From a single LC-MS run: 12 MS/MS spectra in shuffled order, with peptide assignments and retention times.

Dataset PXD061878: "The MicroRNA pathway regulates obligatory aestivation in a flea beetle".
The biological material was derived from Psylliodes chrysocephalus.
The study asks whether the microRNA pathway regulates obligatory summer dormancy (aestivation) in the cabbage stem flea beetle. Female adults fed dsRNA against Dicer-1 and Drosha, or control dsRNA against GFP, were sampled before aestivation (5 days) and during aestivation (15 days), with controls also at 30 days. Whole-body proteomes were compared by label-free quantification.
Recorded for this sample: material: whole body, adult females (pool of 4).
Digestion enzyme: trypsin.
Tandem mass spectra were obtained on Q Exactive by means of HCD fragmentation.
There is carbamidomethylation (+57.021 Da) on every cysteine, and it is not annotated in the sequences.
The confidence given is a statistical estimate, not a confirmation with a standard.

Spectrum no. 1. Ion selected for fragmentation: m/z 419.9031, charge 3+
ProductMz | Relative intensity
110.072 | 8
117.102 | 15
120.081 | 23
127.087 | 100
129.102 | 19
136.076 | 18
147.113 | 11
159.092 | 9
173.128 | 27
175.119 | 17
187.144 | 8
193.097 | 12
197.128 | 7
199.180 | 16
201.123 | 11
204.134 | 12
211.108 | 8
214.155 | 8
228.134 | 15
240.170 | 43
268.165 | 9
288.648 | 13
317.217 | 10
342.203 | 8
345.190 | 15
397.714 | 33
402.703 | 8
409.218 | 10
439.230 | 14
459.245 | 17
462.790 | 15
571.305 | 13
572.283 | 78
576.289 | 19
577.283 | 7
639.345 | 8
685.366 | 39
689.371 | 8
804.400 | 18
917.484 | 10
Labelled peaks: 175.12 y(1) +R, 439.23 y(3) +TY, 576.29 y(4) +H, 288.65 y(4)²⁺, 689.37 y(5) +I, 345.19 y(5)²⁺, 804.40 y(6) +D, 402.70 y(6)²⁺, 917.48 y(7) +L, 459.25 y(7)²⁺, 228.13 b(2) +VQ, 571.31 y(9)-NH3²⁺, 211.11 b(2)-NH3, 342.20 ILD internal, 110.07 immonium H, 136.08 immonium Y
Peptide call: VQILDIHTYR
Estimated probability: 99%
Recorded at 34.1 min

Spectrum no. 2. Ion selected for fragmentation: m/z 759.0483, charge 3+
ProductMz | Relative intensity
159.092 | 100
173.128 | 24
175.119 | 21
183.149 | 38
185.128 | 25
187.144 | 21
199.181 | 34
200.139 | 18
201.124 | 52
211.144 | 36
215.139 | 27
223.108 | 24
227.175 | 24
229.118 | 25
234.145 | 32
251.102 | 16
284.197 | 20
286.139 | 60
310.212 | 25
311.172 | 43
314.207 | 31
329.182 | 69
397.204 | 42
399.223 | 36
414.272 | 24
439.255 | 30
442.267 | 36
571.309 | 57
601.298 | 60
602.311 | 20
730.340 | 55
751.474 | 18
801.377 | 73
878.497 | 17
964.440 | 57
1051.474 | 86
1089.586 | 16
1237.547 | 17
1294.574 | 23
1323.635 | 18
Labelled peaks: 234.15 y(2) +SK, 397.20 y(3) +Y, 601.30 y(5) +GF, 730.34 y(6) +E, 801.38 y(7) +A, 964.44 y(8) +Y, 1051.47 y(9) +S, 1237.55 y(10) +W, 1294.57 y(11) +G, 215.14 b(2) +IT, 329.18 b(3) +N, 442.27 b(4) +L, 751.47 b(7) +PIV, 311.17 b(3)-H2O, 187.14 a(2), 414.27 a(4), 183.15 LP-CO internal, 201.12 VE-CO internal, 211.14 LP internal, 223.11 SY-CO internal, 229.12 VE internal, 251.10 SY internal, 310.21 PIV internal, 439.26 PIVE internal, 159.09 immonium W
Peptide call: ITNLPIVETGWSYAEGFYSK
Estimated probability: 99%
Recorded at 78.0 min

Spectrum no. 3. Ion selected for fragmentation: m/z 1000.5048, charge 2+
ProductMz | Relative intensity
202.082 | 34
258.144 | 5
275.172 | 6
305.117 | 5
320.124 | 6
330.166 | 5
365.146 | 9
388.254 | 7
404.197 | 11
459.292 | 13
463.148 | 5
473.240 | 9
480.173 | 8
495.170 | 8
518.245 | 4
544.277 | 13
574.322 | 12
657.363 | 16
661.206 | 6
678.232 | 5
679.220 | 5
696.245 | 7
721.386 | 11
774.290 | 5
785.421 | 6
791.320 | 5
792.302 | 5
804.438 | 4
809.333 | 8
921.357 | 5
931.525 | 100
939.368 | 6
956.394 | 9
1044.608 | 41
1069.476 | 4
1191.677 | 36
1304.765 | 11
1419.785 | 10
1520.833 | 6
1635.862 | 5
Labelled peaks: 275.17 y(2) +QK, 388.25 y(3) +I, 459.29 y(4) +A, 574.32 y(5) +D, 721.39 y(6) +F, 931.53 y(8) +PL, 1044.61 y(9) +L, 1191.68 y(10) +F, 1304.77 y(11) +L, 1419.79 y(12) +D, 1520.83 y(13) +T, 1635.86 y(14) +D, 202.08 b(2) +SN, 365.15 b(3) +Y, 480.17 b(4) +D, 696.25 b(6) +TD, 809.33 b(7) +L, 956.39 b(8) +F, 1069.48 b(9) +L, 258.14 y(2)-NH3, 463.15 b(4)-NH3, 678.23 b(6)-H2O, 679.22 b(6)-NH3, 791.32 b(7)-H2O, 792.30 b(7)-NH3, 939.37 b(8)-NH3, 330.17 TDL internal, 473.24 PLFD internal, 495.17 YDTD internal, 544.28 PLFDA internal, 657.36 PLFDAI internal
Peptide call: SNYDTDLFLPLFDAIQK
Estimated probability: 99%
Recorded at 85.9 min

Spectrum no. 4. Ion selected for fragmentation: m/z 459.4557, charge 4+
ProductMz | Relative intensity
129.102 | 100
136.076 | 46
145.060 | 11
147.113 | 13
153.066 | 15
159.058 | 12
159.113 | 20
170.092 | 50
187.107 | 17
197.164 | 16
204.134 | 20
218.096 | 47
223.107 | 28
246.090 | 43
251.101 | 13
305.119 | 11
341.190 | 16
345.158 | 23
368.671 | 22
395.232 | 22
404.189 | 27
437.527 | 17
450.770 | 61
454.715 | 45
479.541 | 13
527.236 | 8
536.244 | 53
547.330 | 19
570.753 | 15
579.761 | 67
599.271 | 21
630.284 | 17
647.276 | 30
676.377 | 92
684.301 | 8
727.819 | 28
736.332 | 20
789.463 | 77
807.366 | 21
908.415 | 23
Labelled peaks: 147.11 y(1) +K, 204.13 y(2) +G, 341.19 y(3) +H, 599.27 y(5) +EE, 736.33 y(6) +H, 368.67 y(6)²⁺, 807.37 y(7) +A, 404.19 y(7)²⁺, 908.42 y(8) +T, 454.72 y(8)²⁺, 536.24 y(9)²⁺ +Y, 579.76 y(10)²⁺ +S, 630.28 y(11)²⁺ +T, 246.09 b(2) +NM, 345.16 b(3) +V, 129.10 y(1)-H2O, 187.11 y(2)-NH3, 527.24 y(9)-H2O²⁺, 570.75 y(10)-H2O²⁺, 218.10 a(2), 145.06 SG internal, 223.11 SY-CO internal, 251.10 SY internal, 136.08 immonium Y
Peptide call: NMVSGSTSYTAHEEHGK
Estimated probability: 99%
Recorded at 15.7 min

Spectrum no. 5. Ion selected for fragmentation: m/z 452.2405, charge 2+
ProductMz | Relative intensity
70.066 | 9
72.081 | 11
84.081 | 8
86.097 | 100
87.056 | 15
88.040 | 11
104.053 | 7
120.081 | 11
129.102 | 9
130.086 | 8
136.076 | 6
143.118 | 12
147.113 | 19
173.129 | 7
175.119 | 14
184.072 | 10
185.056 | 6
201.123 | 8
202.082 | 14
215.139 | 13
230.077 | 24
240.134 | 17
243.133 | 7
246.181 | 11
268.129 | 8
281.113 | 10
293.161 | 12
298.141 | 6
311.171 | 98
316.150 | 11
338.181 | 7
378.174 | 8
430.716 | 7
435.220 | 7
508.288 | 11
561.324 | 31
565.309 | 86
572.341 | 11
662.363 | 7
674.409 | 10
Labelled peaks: 147.11 y(1) +K, 246.18 y(2) +V, 561.32 y(5) +SDI, 674.41 y(6) +I, 230.08 b(2) +ND, 129.10 y(1)-H2O, 130.09 y(1)-NH3, 87.06 a(1), 202.08 a(2), 298.14 DIS-H2O internal, 316.15 DIS internal, 72.08 immonium V, 84.08 immonium K-NH3, 86.10 immonium L/I, 88.04 immonium D
Peptide call: NDISDIVK
Estimated probability: 90%
Recorded at 28.7 min

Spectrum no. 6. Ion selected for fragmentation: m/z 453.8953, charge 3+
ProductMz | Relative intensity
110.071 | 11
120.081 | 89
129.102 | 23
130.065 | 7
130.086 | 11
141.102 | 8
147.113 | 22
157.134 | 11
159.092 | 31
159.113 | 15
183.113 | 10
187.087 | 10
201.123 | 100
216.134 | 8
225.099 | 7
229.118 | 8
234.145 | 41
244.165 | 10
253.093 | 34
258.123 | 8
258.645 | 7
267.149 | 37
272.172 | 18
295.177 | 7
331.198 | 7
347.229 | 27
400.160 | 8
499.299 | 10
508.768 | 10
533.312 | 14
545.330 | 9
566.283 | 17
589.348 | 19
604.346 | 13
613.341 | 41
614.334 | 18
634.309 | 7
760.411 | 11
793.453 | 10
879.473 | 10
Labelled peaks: 147.11 y(1) +K, 234.15 y(2) +S, 347.23 y(3) +L, 533.31 y(4) +W, 604.35 y(5) +A, 879.47 y(7) +FQ, 508.77 y(8)²⁺ +H, 566.28 y(9)²⁺ +D, 229.12 b(2) +DL, 129.10 y(1)-H2O, 130.09 y(1)-NH3, 216.13 y(2)-H2O, 258.65 y(4)-NH3²⁺, 201.12 a(2), 225.10 DH-CO internal, 253.09 DH internal, 258.12 AW internal, 400.16 DHF internal, 110.07 immonium H, 120.08 immonium F, 159.09 immonium W
Peptide call: DLDHFQAWLSK
Estimated probability: 99%
Recorded at 50.8 min

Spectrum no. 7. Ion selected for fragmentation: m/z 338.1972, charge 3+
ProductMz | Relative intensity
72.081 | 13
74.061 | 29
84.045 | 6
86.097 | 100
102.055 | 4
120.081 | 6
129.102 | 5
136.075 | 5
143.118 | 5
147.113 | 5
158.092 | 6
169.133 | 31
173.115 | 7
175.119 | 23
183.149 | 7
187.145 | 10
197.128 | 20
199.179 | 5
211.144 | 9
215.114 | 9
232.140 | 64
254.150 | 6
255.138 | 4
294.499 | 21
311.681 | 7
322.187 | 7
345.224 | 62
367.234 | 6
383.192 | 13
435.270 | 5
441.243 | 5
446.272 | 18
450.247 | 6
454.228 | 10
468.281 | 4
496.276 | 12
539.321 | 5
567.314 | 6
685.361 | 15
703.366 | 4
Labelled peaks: 175.12 y(1) +R, 232.14 y(2) +G, 345.22 y(3) +L, 173.12 y(3)²⁺, 446.27 y(4) +T, 703.37 y(7) +GEA, 450.25 y(9)²⁺ +PV, 211.14 b(2) +IP, 367.23 b(4) +VG, 496.28 b(5) +E, 567.31 b(6) +A, 158.09 y(1)-NH3, 215.11 y(2)-NH3, 685.36 y(7)-H2O, 441.24 y(9)-H2O²⁺, 183.15 a(2), 468.28 a(5), 539.32 a(6), 169.13 PV-CO internal, 197.13 PV internal, 254.15 PVG internal, 383.19 PVGE internal, 454.23 PVGEA internal, 72.08 immonium V, 74.06 immonium T, 84.05 immonium E-H2O, 86.10 immonium L/I, 102.06 immonium E
Peptide call: IPVGEATLGR
Estimated probability: 99%
Recorded at 26.9 min

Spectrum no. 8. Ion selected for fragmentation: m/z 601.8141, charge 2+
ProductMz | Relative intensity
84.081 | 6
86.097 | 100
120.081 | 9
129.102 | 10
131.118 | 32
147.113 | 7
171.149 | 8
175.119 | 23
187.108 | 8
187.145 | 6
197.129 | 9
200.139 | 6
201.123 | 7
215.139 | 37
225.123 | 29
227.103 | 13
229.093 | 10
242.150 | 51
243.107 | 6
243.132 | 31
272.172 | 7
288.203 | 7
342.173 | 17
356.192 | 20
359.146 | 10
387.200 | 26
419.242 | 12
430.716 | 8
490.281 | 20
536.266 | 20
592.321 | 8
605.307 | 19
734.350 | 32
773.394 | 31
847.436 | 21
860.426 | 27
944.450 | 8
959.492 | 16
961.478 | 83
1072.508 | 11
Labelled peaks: 175.12 y(1) +R, 288.20 y(2) +I, 419.24 y(3) +M, 490.28 y(4) +A, 605.31 y(5) +D, 734.35 y(6) +E, 847.44 y(7) +L, 961.48 y(8) +N, 242.15 b(2) +IQ, 356.19 b(3) +N, 944.45 y(8)-NH3, 1072.51 y(9)-NH3, 536.27 y(9)-H2O²⁺, 225.12 b(2)-NH3, 215.14 LE-CO internal, 243.11 QN internal, 243.13 LE internal, 86.10 immonium L/I
Peptide call: IQNLEDAMIR
Estimated probability: 99%
Recorded at 36.8 min

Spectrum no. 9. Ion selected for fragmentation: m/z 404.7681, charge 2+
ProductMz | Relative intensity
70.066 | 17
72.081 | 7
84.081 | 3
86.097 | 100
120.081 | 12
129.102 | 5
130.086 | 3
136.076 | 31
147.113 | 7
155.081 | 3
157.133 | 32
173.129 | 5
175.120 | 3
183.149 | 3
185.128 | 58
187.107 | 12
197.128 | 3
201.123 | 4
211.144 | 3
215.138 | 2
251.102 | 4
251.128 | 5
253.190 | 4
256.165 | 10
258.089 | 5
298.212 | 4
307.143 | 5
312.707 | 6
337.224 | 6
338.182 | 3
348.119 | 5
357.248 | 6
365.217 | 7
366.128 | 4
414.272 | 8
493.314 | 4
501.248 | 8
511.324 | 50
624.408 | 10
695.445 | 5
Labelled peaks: 147.11 y(1) +K, 357.25 y(3) +PL, 414.27 y(4) +G, 511.32 y(5) +P, 256.17 y(5)²⁺, 624.41 y(6) +L, 312.71 y(6)²⁺, 695.45 y(7) +A, 185.13 b(2) +LA, 298.21 b(3) +L, 129.10 y(1)-H2O, 130.09 y(1)-NH3, 157.13 a(2), 155.08 PG internal, 183.15 LP-CO internal, 211.14 LP internal, 365.22 LPGP internal, 70.07 immonium P, 84.08 immonium K-NH3, 86.10 immonium L/I
Peptide call: LALPGPLK
Estimated probability: 99%
Recorded at 37.7 min

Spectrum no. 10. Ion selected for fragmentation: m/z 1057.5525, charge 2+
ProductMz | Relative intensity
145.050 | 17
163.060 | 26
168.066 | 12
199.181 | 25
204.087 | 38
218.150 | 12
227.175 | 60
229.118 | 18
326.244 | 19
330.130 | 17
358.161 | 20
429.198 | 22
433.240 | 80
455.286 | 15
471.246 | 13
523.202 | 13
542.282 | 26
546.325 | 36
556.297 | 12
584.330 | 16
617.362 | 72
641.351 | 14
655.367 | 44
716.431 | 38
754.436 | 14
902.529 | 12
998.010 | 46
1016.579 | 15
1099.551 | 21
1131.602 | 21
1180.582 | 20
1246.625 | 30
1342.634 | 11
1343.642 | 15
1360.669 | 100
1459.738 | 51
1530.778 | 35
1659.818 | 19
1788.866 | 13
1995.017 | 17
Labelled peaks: 218.15 y(2) +AK, 433.24 y(4) +SQ, 546.33 y(5) +L, 617.36 y(6) +A, 716.43 y(7) +V, 902.53 y(9) +SV, 1016.58 y(10) +N, 1131.60 y(11) +D, 1246.63 y(12) +D, 1360.67 y(13) +N, 1459.74 y(14) +V, 1530.78 y(15) +A, 1659.82 y(16) +E, 1788.87 y(17) +E, 227.18 b(2) +LL, 326.24 b(3) +V, 455.29 b(4) +E, 584.33 b(5) +E, 655.37 b(6) +A, 754.44 b(7) +V, 1343.64 y(13)-NH3, 199.18 a(2), 229.12 VE internal, 330.13 EEA internal, 358.16 VEE internal, 429.20 VEEA internal, 471.25 LVEE internal
Peptide call: LLVEEAVNDDNSVVALSQAK
Estimated probability: 99%
Recorded at 57.5 min

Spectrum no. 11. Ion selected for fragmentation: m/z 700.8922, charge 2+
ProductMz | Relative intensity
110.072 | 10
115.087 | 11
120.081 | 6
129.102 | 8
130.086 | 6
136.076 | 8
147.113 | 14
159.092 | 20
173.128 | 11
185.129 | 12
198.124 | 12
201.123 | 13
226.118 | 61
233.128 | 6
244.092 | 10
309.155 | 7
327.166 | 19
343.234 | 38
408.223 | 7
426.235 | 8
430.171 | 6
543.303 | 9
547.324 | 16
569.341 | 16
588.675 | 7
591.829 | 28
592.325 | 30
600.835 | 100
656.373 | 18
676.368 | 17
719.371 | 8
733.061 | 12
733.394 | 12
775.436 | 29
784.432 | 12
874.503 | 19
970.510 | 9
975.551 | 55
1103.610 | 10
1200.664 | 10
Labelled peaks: 147.11 y(1) +K, 343.23 y(3) +PV, 547.32 y(5) +GF, 676.37 y(6) +E, 775.44 y(7) +V, 874.50 y(8) +V, 975.55 y(9) +T, 1103.61 y(10) +Q, 1200.66 y(11) +P, 600.84 y(11)²⁺, 201.12 b(2) +LS, 426.24 b(4) +PQ, 129.10 y(1)-H2O, 130.09 y(1)-NH3, 543.30 y(10)-H2O²⁺, 591.83 y(11)-H2O²⁺, 592.33 y(11)-NH3²⁺, 408.22 b(4)-H2O, 173.13 a(2), 198.12 PQ-CO internal, 226.12 PQ internal, 309.16 PQT-H2O internal, 327.17 PQT internal, 120.08 immonium F
Peptide call: LSPQTVVEGFPVK
Estimated probability: 99%
Recorded at 51.4 min

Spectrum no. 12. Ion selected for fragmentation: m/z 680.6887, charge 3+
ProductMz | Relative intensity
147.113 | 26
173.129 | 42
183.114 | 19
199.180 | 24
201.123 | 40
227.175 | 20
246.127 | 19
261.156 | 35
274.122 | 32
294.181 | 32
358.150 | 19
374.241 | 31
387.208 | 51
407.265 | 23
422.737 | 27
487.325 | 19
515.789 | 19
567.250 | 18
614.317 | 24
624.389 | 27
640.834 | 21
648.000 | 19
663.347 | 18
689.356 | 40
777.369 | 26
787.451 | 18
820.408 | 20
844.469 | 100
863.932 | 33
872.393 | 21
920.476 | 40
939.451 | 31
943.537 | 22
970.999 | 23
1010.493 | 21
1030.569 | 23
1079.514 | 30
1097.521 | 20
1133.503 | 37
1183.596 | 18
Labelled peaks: 147.11 y(1) +K, 261.16 y(2) +N, 374.24 y(3) +L, 487.33 y(4) +I, 624.39 y(5) +H, 787.45 y(6) +Y, 844.47 y(7) +G, 422.74 y(7)²⁺, 943.54 y(8) +V, 1030.57 y(9) +S, 515.79 y(9)²⁺, 820.41 y(16)²⁺, 863.93 y(17)²⁺ +S, 920.48 y(18)²⁺ +L, 971.00 y(19)²⁺ +T, 201.12 b(2) +VT, 939.45 b(10), 1010.49 b(11) +A, 1097.52 b(12) +S, 777.37 b(16)²⁺, 183.11 b(2)-H2O, 1079.51 b(12)-H2O, 173.13 a(2), 199.18 IL-CO internal, 227.18 IL internal, 358.15 GYH internal
Peptide call: VTLSGHESGAASVGYHILNK
Estimated probability: 99%
Recorded at 29.6 min